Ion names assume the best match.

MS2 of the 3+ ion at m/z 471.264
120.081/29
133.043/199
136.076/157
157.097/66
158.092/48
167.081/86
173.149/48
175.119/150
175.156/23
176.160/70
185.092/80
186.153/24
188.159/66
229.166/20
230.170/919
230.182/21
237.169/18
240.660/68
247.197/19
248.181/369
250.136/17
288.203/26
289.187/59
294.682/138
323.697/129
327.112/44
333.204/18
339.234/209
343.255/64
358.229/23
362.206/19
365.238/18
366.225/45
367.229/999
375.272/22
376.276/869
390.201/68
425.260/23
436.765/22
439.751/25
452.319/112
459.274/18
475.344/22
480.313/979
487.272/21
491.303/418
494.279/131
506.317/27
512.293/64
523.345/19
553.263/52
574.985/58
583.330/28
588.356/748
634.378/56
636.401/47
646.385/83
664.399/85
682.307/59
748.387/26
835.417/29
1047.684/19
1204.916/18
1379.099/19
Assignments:
- 133.04: imm C(cam)
- 157.10: int(PS-CO)
- 167.08: int(PS-H2O)
- 185.09: int(PS)
- 230.17: cleaved tag
- 240.66: b2++
- 289.19: b3++
- 294.68: y3++
- 323.70: b4-H2O++
- 339.23: a1+
- 367.23: b1+
- 376.28: y1+
- 452.32: a2+
- 480.31: b2+
- 491.30: y2+
- 588.36: y3+
- 636.40: a4+
- 646.39: b4-H2O+
- 664.40: b4+
- 748.39: y4+
- 835.42: y5+
Putative peptide: (+229.16)-HLPSC(+57.02)PDK(+229.16)
Est. probability: 0.99
Alternative assignments: none close
Formula: C56[13C]8H104N14[15N]2O17S; Monoisotopic mass: 1410.7695 Da; Share of listed intensity explained: 75%; Bonds covered: 7 of 7; Observed mass: 1410.770 Da; Residues the ladder does not order: none

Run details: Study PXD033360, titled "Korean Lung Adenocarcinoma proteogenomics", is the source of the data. Sample from Homo sapiens. Experimental condition: material: lung tissue; clinical group: never-smoker lung adenocarcinoma without EGFR or ALK alteration; extract: tryptic peptides, high-pH reversed-phase fraction, global proteome; fraction: 19. Proteins were proteolysed with trypsin. Fragmentation: HCD; instrument: Q Exactive.